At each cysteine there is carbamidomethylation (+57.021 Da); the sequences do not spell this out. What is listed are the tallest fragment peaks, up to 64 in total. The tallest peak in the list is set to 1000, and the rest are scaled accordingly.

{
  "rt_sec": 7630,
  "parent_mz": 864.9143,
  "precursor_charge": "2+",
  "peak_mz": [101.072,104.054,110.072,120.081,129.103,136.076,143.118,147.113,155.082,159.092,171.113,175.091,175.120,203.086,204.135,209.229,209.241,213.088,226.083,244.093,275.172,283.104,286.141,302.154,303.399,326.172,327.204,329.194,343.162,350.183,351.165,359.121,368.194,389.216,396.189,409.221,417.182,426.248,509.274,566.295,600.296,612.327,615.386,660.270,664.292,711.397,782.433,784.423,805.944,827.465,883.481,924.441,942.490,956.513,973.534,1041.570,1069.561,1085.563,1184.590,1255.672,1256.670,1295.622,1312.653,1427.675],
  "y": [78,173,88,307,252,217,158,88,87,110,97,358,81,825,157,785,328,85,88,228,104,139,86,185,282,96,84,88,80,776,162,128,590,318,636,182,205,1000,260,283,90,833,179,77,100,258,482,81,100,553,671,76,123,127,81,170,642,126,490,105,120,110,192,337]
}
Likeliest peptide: MAVDQDWTAVWPGPR
Est. probability: 99%
Chemical formula: C78H113N21O22S
Monoisotopic mass: 1727.8090 Da
Precursor error: +2.9 ppm
Explained intensity: 50%
Backbone bonds with an ion: 12 of 14
Protein: LD06441p (mRpS35, Q9VZX6)
Organism: Drosophila melanogaster
Precursor neutral mass: 1727.814 Da
Assigned peaks: 175.120 y1+ +R | 329.194 y3+ +GP | 426.248 y4+ +P | 612.327 y5+ +W | 711.397 y6+ +V | 782.433 y7+ +A | 883.481 y8+ +T | 1069.561 y9+ +W | 1184.590 y10+ +D | 1312.653 y11+ +Q | 1427.675 y12+ +D | 203.086 b2+ +MA | 302.154 b3+ +V | 417.182 b4+ +D | 660.270 b6+ +QD | 409.221 y4-NH3+ | 1295.622 y11-NH3+ | 175.091 a2+ | 143.118 int. AV-CO | 155.082 int. PG | 171.113 int. AV | 244.093 int. DQ | 286.141 int. AVD | 343.162 int. VDQ | 359.121 int. DQD | 101.072 immonium Q | 104.054 immonium M | 159.092 immonium W

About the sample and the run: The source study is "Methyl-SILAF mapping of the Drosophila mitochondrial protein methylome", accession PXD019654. Species of origin: Drosophila melanogaster. Enzyme: trypsin. Fragmentation | HCD.